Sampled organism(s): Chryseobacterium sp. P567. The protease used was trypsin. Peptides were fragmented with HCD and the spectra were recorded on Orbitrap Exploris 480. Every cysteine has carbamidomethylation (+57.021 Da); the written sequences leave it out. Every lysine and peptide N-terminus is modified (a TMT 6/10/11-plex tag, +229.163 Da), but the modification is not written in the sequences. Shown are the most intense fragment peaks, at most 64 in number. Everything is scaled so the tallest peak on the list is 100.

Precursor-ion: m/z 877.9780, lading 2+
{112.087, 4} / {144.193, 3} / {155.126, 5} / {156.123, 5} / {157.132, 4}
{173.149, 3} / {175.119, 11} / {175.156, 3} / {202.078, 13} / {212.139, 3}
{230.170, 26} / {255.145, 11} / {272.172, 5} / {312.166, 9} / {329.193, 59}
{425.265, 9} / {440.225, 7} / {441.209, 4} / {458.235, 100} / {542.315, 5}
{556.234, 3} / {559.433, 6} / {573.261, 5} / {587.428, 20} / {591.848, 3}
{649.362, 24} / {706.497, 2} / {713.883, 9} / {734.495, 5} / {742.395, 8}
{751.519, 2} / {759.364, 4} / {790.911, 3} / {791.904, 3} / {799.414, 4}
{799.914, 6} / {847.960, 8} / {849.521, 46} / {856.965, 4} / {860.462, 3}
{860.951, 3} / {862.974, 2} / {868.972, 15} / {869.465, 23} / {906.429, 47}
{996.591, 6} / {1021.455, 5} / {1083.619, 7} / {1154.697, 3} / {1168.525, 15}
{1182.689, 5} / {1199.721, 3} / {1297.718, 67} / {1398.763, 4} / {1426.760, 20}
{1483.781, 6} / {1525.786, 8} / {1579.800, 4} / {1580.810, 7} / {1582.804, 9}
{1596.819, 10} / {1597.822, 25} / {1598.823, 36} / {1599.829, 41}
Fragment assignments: 175.119 y1 +R, 272.172 y2 +P, 329.193 y3 +G, 458.235 y4 +E, 573.261 y5 +D, 759.364 y7 +SV, 906.429 y8 +F, 1021.455 y9 +D, 1168.525 y10 +F, 587.428 b1 +K, 734.495 b2 +F, 849.521 b3 +D, 996.591 b4 +F, 1083.619 b5 +S, 542.315 b5^2+, 1182.689 b6 +V, 591.848 b6^2+, 1297.718 b7 +D, 649.362 b7^2+, 1426.760 b8 +E, 713.883 b8^2+, 1483.781 b9 +G, 742.395 b9^2+, 255.145 y2-NH3, 312.166 y3-NH3, 440.225 y4-H2O, 441.209 y4-NH3, 556.234 y5-NH3, 559.433 a1, 706.497 a2, 1154.697 a6, 1398.763 a8, 868.972 precursor-H2O^2+, 869.465 precursor-NH3^2+, 112.087 imm(R-NH3), 230.170 whole tag
Potential peptides: {"KFDFSVDEGPR": "99%"}
Monoisotopic mass: 1753.9405 Da
Share of listed intensity explained: 72%
Bonds covered: 10 of 10
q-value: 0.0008
Precursor neutral mass: 1753.941 Da